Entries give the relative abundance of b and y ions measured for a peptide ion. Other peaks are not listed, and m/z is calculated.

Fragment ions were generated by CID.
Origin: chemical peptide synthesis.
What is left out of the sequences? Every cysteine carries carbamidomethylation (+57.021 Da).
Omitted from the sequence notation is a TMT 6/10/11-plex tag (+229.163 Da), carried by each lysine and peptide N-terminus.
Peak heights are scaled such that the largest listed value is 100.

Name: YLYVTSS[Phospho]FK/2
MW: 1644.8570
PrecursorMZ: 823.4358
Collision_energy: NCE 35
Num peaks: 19
376.276 31 y1
393.234 31 b1
489.249 2 y6^2
506.318 45 b2
523.344 100 y2
570.781 1 y7^2
627.323 2 y8^2
669.381 64 b3
690.343 10 y3
768.449 74 b4
777.375 15 y4
869.497 42 b5
878.422 28 y5
956.529 16 b6
977.491 16 y6
1123.527 2 b7
1140.554 18 y7
1253.638 10 y8
1270.596 2 b8

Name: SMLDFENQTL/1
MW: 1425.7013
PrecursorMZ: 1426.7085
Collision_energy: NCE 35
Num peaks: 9
448.243 8 b2
561.327 15 b3
604.294 1 y5
676.354 100 b4
823.422 22 b5
952.465 38 b6
1066.508 23 b7
1194.566 28 b8
1295.614 11 b9

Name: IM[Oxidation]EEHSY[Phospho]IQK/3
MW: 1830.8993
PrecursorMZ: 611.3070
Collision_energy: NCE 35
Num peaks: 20
309.213 1 y3^2
343.254 9 b1
376.276 72 y1
430.728 2 y4^2
443.221 56 b5^2
474.244 27 y5^2
486.737 37 b6^2
490.290 7 b2
504.334 100 y2
542.773 41 y6^2
617.418 49 y3
619.332 38 b3
664.793 42 b8^2
671.816 4 y8^2
728.823 27 b9^2
745.333 9 y9^2
748.375 38 b4
860.448 35 y4
885.434 34 b5
947.480 40 y5

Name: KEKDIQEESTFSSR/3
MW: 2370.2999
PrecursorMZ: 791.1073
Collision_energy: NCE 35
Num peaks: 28
349.183 1 y3
358.739 3 b2^2
496.251 3 y4
537.368 7 b3^2
587.428 8 b1
592.283 3 y10^2
594.881 100 b4^2
597.299 3 y5
651.423 7 b5^2
684.331 17 y6
715.453 17 b6^2
716.471 18 b2
779.974 14 b7^2
813.374 15 y7
828.426 16 y12^2
844.495 23 b8^2
888.011 7 b9^2
892.947 4 y13^2
938.535 6 b10^2
942.416 8 y8
1012.069 7 b11^2
1055.585 5 b12^2
1070.475 8 y9
1073.729 1 b3
1099.101 33 b13^2
1183.559 50 y10
1188.755 2 b4
1298.586 4 y11